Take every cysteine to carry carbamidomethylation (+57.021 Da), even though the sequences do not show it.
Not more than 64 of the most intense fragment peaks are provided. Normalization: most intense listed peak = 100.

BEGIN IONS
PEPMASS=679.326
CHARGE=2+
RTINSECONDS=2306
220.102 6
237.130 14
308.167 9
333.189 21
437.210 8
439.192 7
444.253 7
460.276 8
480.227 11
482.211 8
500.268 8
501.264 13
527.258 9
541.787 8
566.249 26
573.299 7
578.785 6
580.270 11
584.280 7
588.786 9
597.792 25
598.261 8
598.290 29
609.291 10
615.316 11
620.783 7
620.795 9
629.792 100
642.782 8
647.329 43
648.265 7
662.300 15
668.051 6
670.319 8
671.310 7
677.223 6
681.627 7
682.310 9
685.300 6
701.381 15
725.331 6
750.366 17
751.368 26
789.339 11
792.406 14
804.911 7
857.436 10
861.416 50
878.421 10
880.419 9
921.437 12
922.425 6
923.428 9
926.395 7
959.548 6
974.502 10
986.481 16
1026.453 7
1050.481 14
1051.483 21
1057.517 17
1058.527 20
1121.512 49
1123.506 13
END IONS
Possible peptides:
1. VHAEELAQM[Oxidation]WK: 0.99
PTMs: oxidation on M9
Formula: C60H92N16O18S
Backbone bonds with an ion: 8 of 10
Precursor neutral mass: 1356.637 Da
Order not shown by the fragments: L6-A7, W10-K11
What each peak is:
y10^2: 629.79
b8-NH3: 861.42
y9: 1121.51
p-CH4SO^2: 647.33
y10-CH4SO^2 M+1: 598.29
b5: 566.25
y10-CH4SO^2: 597.79
y2: 333.19
y9-CH4SO M+1: 1058.53
y9-CH4SO: 1057.52
b7: 750.37
y8-CH4SO: 986.48
y5-NH3: 662.30
y8: 1050.48
b2: 237.13
y6: 792.41
y7: 921.44
y3: 480.23
y5-CH4SO: 615.32
b8: 878.42
y7-CH4SO: 857.44
b3: 308.17
y10-H2O^2: 620.80
p-H2O^2: 670.32
b4: 437.21

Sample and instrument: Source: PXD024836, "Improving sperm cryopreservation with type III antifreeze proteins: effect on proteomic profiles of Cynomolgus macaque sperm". Conditions of this sample: organism: Macaca fascicularis; material: sperm. Digestion enzyme: trypsin. Data were collected on timsTOF Pro.